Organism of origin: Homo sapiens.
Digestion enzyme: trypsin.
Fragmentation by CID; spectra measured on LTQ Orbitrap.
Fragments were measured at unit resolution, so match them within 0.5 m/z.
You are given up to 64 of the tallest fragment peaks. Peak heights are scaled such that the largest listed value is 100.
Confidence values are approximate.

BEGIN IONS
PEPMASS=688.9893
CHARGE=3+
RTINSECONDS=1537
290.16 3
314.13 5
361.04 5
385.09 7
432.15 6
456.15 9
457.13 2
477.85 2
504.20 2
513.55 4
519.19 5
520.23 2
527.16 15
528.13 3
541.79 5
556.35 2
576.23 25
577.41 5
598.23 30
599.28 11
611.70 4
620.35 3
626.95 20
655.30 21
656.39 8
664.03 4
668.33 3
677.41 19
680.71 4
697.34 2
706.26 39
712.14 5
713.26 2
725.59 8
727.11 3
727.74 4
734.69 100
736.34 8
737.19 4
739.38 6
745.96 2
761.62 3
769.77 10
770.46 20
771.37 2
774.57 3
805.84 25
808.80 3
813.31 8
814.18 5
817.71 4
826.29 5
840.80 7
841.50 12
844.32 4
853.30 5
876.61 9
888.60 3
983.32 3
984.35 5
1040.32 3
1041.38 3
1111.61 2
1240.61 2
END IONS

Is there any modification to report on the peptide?
Yes. On the peptide: acetylation on the N-terminus.

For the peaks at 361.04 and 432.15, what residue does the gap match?
gap=71.11; residue=alanine (A); residue mass=71.04

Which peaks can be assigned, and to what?
290.16 y2
361.04 y3
432.15 y4
519.19 y5
576.23 y6
739.38 y7
826.29 y8
541.79 y12 2+
626.95 y14 2+
677.41 y15 2+
706.26 y16 2+
734.69 y17 2+
769.77 y18 2+
805.84 y19 2+
840.80 y20 2+
876.61 y21 2+
314.13 b3
385.09 b4
456.15 b5
527.16 b6
655.30 b8
813.31 b10
1111.61 b14
556.35 b14 2+
620.35 b16 2+
736.34 b18-H2O 2+
598.23 b7 or y13 2+
457.13 b5 isotope
520.23 y5 isotope
528.13 b6 isotope
577.41 y6 isotope
656.39 b8 isotope
814.18 b10 isotope

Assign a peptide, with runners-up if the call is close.
[Acetyl]-AEAAAAAGGTGLGAGASYGSAADR
Match probability: 99%

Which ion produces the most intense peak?
For m/z 734.69, the assignment is y17 2+: the last 17 residues (GGTGLGAGASYGSAADR), charge 2+.

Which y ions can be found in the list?
y2, y3, y4, y5, y6, y7, y8, y12, y14, y15, y16, y17, y18, y19, y20 and y21.

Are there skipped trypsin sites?
No.

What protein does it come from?
Alkyldihydroxyacetonephosphate synthase, peroxisomal (AGPS, O00116), residues 2 to 25.